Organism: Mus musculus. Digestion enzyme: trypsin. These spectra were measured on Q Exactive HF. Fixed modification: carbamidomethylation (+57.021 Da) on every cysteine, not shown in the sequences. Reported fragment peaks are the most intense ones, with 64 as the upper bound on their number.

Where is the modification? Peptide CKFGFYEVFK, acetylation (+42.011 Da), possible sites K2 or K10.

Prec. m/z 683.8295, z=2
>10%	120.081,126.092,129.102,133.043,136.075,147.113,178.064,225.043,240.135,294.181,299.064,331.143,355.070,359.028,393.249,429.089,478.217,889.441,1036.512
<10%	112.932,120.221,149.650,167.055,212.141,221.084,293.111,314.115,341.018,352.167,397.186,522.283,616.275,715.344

It is on K2, making the peptide CK[Acetyl]FGFYEVFK. Supporting ion data: y1 at 147.113, b2 at 331.143 and y8 at 1036.512. Fit: K2, not K10.

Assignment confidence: 98%
Peak labels:
126.09	imm(K(ac)-NH3)
120.08	imm(F)
331.14	b2
1036.51	y8
147.11	y1
294.18	y2
889.44	y7
133.04	a1
129.10	y1-H2O
393.25	y3
136.08	imm(Y)
352.17	FGF internal
314.12	b2-NH3